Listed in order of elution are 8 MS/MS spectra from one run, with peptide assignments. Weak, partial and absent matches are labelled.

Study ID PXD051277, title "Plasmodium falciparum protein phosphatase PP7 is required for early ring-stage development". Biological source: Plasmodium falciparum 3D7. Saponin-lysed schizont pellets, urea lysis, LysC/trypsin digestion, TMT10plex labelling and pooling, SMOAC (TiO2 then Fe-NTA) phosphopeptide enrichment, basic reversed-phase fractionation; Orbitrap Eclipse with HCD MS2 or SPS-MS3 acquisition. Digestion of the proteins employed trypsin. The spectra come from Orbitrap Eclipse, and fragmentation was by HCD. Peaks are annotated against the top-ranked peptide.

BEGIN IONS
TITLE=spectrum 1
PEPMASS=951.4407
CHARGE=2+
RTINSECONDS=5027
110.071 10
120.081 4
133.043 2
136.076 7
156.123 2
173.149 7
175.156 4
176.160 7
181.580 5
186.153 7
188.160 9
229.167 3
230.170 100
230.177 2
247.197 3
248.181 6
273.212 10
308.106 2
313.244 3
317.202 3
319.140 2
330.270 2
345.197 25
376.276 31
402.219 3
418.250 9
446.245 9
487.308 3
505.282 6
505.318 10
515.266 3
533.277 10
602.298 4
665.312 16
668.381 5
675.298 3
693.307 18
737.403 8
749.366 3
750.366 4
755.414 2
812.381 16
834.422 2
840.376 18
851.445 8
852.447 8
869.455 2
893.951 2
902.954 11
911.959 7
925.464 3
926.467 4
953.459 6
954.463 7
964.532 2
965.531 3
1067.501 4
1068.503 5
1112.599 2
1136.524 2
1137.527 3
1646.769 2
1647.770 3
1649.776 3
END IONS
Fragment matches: 120.081 [imm. F], 133.043 [imm. C(cam)], 136.076 [imm. Y], 230.170 [cleaved tag], 317.202 [a1], 345.197 [b1], 376.276 [y1], 418.250 [a2], 446.245 [b2], 487.308 [y2-18], 505.282 [a3], 505.318 [y2], 515.266 [b3-18], 533.277 [b3], 665.312 [a4], 668.381 [y3], 675.298 [b4-18], 693.307 [b4], 737.403 [y4-98], 812.381 [a5], 840.376 [b5], 851.445 [y5-98], 852.447 [y5-98+i], 925.464 [a6], 953.459 [b6], 964.532 [y6-98], 1067.501 [b7], 1068.503 [b7+i], 1136.524 [b8-98]
Top hit: (tmt)-DTSC(cam)FINS(ph)YEK(tmt)
Certainty: 0.99

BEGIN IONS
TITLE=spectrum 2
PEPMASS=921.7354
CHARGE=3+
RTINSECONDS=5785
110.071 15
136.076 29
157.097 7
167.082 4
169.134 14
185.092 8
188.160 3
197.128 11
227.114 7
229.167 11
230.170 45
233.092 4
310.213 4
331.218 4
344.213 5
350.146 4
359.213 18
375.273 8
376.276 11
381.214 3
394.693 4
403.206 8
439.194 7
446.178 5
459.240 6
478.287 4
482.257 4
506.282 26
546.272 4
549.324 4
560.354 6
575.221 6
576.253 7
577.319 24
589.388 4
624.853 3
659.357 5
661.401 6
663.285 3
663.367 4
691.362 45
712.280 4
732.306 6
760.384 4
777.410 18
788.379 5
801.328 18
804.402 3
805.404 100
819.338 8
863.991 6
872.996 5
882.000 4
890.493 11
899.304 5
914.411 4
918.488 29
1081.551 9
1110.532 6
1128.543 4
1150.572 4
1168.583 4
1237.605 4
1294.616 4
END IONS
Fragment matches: 110.071 [imm. H], 136.076 [imm. Y], 157.097 [int(SP-28)], 167.082 [int(SP-18)], 169.134 [int(PV-28)], 185.092 [int(SP)], 197.128 [int(PV)], 227.114 [y2], 230.170 [cleaved tag], 310.213 [int(PVL)], 331.218 [a1], 359.213 [b1], 381.214 [int(PSPV)], 439.194 [y4-98], 478.287 [a2], 506.282 [b2], 549.324 [a3], 576.253 [y5-98], 577.319 [b3], 663.285 [y6-98], 663.367 [a4], 691.362 [b4], 777.410 [a5], 788.379 [b5-17], 805.404 [b5], 890.493 [a6], 918.488 [b6], 1081.551 [b7], 1150.572 [b8-18], 1168.583 [b8], 1237.605 [b9-18]
Top hit: (tmt)-EFANNIYSSPSPVLSS(ph)SHT(ph)EHA
Certainty: 0.25
Close rivals: (tmt)-EFANNIYSSPSPVLS(ph)SSHT(ph)EHA [0.25]; (tmt)-EFANNIYSSPS(ph)PVLSSSHT(ph)EHA [0.15]; (tmt)-EFANNIYSS(ph)PSPVLSSSHT(ph)EHA [0.15]

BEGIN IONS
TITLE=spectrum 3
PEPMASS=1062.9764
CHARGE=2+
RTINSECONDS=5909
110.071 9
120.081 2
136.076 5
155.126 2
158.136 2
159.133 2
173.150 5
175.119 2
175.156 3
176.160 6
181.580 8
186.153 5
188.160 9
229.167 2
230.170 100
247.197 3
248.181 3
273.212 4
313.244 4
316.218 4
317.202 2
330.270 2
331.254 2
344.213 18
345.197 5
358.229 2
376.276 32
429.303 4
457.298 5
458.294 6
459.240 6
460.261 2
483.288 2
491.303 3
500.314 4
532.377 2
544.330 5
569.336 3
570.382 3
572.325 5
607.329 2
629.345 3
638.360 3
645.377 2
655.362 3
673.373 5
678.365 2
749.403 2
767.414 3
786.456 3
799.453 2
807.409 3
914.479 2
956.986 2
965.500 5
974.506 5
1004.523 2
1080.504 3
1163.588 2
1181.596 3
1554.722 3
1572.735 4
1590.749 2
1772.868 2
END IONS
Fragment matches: 120.081 [imm. F], 136.076 [imm. Y], 230.170 [cleaved tag], 316.218 [a1], 344.213 [b1], 376.276 [y1], 483.288 [b2-17], 491.303 [y2], 500.314 [b2], 569.336 [b3-98], 749.403 [y4-18], 767.414 [y4]
Top hit: (tmt)-NRS(ph)SVY(ph)FDEFDK(tmt)
Certainty: 0.45
Close rivals: (tmt)-NRS(ph)S(ph)VYFDEFDK(tmt) [0.30]; (tmt)-NRSS(ph)VY(ph)FDEFDK(tmt) [0.20]

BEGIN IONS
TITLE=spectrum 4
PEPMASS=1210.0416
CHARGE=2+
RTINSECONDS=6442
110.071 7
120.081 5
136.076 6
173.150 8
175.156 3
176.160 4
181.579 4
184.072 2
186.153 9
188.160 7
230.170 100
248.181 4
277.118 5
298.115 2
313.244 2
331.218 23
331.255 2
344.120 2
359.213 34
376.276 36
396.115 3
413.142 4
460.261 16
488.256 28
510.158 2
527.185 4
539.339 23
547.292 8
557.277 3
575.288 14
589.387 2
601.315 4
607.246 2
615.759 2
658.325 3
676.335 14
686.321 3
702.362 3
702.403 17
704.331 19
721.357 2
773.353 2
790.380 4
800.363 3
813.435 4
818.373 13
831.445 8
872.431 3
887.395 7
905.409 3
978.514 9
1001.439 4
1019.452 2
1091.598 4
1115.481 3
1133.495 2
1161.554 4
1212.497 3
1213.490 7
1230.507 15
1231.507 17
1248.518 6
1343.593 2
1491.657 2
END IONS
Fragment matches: 120.081 [imm. F], 136.076 [imm. Y], 230.170 [cleaved tag], 277.118 [int(FE)], 331.218 [a1], 344.120 [int(NND)], 359.213 [b1], 376.276 [y1], 460.261 [a2], 488.256 [b2], 539.339 [y2], 547.292 [a3], 557.277 [b3-18], 575.288 [b3], 676.335 [a4], 686.321 [b4-18], 702.403 [y3], 704.331 [b4], 790.380 [a5], 800.363 [b5-18], 813.435 [y4-18], 818.373 [b5], 831.445 [y4], 887.395 [b6-98], 978.514 [y5], 1001.439 [b7-98], 1091.598 [y6], 1115.481 [b8-98], 1230.507 [b9-98], 1231.507 [b9-98+i], 1343.593 [b10-98]
Top hit: (tmt)-EESENS(ph)NNDIFEYYK(tmt)
Certainty: 0.99

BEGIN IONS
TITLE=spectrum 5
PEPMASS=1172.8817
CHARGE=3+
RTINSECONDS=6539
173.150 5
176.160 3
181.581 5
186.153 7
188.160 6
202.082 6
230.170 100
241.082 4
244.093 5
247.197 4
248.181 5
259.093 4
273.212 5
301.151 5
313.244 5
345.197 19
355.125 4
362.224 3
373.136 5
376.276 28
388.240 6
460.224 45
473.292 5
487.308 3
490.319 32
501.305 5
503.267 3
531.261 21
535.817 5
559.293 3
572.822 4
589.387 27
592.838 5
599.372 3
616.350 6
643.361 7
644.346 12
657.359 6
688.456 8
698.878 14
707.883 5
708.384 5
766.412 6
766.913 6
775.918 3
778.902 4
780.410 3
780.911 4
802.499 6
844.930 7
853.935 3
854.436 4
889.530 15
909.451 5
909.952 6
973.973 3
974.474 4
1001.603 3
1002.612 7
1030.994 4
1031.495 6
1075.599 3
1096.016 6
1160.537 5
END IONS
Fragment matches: 202.082 [int(SN)], 230.170 [cleaved tag], 241.082 [int(EE-18)], 244.093 [int(NE)], 259.093 [int(EE)], 301.151 [int(SNV)], 345.197 [b1], 355.125 [int(EEN-18)], 373.136 [int(EEN)], 376.276 [y1], 460.224 [b2], 473.292 [y2-17], 490.319 [y2], 501.305 [b5^2], 503.267 [a3], 531.261 [b3], 535.817 [b6-98^2], 589.387 [y3], 592.838 [b7-98^2], 616.350 [a4], 644.346 [b4], 657.359 [b8-98^2], 688.456 [y4], 707.883 [b9-98^2], 708.384 [b9-98^2+i], 802.499 [y5], 889.530 [y6], 1001.603 [b5], 1002.612 [y7]
Top hit: (tmt)-DDAIK(tmt)S(ph)NETY(ph)EEENEEISNVVNK(tmt)
Certainty: 0.85
Close rivals: (tmt)-DDAIK(tmt)S(ph)NET(ph)YEEENEEISNVVNK(tmt) [0.10]

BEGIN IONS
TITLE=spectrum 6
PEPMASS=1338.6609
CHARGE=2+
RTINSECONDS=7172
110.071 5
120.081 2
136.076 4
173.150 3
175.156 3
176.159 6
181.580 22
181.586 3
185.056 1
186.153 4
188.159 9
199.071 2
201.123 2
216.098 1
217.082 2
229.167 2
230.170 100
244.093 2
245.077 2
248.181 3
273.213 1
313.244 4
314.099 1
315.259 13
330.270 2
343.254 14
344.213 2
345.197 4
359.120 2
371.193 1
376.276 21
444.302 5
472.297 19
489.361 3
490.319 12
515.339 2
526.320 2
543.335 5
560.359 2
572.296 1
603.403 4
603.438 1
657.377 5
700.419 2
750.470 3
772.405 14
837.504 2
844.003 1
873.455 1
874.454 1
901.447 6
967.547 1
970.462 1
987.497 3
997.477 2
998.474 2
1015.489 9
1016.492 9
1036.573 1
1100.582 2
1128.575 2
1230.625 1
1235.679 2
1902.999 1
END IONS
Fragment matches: 120.081 [imm. F], 230.170 [cleaved tag], 315.259 [a1], 343.254 [b1], 359.120 [int(NDE)], 376.276 [y1], 444.302 [a2], 472.297 [b2], 490.319 [y2], 515.339 [a3], 543.335 [b3], 603.403 [y3], 657.377 [b4], 750.470 [y4], 772.405 [b5], 837.504 [y5], 873.455 [a6], 874.454 [a6+i], 901.447 [b6], 987.497 [a7], 997.477 [b7-18], 1015.489 [b7], 1016.492 [b7+i], 1100.582 [a8], 1128.575 [b8], 1235.679 [y9-98]
Top hit: (tmt)-IEANDENITNSLS(ph)ESFINK(tmt)
Certainty: 0.50
Close rivals: (tmt)-IEANDENITNS(ph)LSESFINK(tmt) [0.35]; (tmt)-IEANDENIT(ph)NSLSESFINK(tmt) [0.10]

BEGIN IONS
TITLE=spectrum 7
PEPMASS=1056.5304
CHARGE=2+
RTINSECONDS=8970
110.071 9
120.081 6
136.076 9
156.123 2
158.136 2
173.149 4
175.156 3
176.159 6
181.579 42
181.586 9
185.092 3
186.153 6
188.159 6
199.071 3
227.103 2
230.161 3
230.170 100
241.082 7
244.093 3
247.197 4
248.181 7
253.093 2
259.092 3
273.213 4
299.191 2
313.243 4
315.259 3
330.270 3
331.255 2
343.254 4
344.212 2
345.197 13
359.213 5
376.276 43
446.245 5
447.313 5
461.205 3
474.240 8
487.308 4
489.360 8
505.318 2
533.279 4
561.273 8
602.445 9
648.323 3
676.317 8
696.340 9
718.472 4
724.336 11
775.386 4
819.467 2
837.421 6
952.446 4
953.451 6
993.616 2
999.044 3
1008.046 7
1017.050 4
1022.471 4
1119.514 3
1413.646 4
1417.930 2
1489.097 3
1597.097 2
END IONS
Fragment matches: 136.076 [imm. Y], 230.170 [cleaved tag], 345.197 [b1], 376.276 [y1], 446.245 [a2], 474.240 [b2], 489.360 [y2], 533.279 [a3], 561.273 [b3], 602.445 [y3], 696.340 [a4], 724.336 [b4], 837.421 [b5], 952.446 [b6], 993.616 [y6]
Top hit: (tmt)-DESYIDS(ph)YIDLIK(tmt)
Certainty: 0.98

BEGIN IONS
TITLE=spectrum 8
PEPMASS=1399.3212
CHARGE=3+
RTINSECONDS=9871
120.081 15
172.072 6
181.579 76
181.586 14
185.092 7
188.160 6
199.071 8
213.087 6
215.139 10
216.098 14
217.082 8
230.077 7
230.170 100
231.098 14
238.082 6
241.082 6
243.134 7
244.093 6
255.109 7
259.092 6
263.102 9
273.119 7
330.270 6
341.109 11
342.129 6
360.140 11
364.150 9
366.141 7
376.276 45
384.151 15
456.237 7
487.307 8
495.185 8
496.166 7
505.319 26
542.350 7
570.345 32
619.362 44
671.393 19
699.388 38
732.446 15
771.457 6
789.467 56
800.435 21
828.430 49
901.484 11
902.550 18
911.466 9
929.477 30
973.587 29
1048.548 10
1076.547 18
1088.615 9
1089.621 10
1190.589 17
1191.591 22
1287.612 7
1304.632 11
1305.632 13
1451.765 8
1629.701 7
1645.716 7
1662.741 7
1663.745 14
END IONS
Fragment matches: 120.081 [imm. F], 172.072 [int(GN)], 199.071 [int(DT-18)], 213.087 [b2-98], 215.139 [int(IE-28)], 216.098 [int(NT)], 217.082 [int(DT)], 230.077 [int(ND)], 230.170 [cleaved tag], 231.098 [int(ET)], 241.082 [int(EE-18)], 243.134 [int(IE)], 244.093 [int(NE)], 255.109 [int(GNT-18)], 259.092 [int(EE)], 263.102 [int(FD)], 273.119 [int(GNT)], 342.129 [int(EET-18)], 360.140 [int(EET)], 364.150 [int(DTF)], 376.276 [y1], 487.307 [y2-18], 505.319 [y2], 570.345 [b3-98], 619.362 [y3], 699.388 [b4-98], 732.446 [y4], 771.457 [y5-18], 789.467 [y5], 828.430 [b5-98], 902.550 [y6], 929.477 [b6-98], 973.587 [y7], 1076.547 [b7-98], 1088.615 [y8], 1089.621 [y8+i], 1190.589 [b8-98], 1191.591 [b8-98+i], 1304.632 [b9-98], 1305.632 [b9-98+i], 1451.765 [y11], 1662.741 [b12-98], 1663.745 [b12-98+i]
Top hit: (ac)-S(ph)TK(tmt)EETFNNENDIEGNTEEIVDTFDALGLNEK(tmt)
Certainty: 0.35
Close rivals: (ac)-STK(tmt)EET(ph)FNNENDIEGNTEEIVDTFDALGLNEK(tmt) [0.35]; (ac)-ST(ph)K(tmt)EETFNNENDIEGNTEEIVDTFDALGLNEK(tmt) [0.30]